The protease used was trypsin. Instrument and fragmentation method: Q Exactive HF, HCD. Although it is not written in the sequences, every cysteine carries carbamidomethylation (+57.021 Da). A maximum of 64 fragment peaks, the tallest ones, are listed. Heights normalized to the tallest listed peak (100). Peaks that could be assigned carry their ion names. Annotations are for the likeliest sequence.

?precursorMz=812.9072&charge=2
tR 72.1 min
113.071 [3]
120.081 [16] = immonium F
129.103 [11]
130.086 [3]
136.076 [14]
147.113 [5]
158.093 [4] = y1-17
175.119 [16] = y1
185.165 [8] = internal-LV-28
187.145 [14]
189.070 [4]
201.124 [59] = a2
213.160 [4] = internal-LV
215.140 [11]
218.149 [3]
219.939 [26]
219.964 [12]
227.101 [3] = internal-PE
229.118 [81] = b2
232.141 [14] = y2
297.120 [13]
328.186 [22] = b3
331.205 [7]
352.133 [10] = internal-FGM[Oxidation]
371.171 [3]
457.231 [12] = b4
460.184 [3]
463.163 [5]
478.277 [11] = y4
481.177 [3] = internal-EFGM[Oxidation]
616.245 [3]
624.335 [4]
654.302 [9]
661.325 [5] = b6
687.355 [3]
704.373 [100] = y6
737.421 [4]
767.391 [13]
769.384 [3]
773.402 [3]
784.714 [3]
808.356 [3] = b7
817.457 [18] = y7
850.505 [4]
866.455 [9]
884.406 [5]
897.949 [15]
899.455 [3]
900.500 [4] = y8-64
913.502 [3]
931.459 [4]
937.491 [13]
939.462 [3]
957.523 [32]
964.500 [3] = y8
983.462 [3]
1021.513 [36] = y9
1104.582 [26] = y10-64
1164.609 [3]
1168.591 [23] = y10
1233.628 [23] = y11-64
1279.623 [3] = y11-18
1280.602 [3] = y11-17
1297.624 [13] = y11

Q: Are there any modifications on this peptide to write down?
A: Yes, record oxidation on M7.

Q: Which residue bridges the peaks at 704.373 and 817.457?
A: The observed gap, 113.084, agrees with the residue mass of leucine or isoleucine (L/I), 113.084.

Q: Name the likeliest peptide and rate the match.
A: DLVEFGM[Oxidation]IPEFVGR - high

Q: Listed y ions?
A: y1, y2, y4, y6, y7, y8, y9, y10 and y11.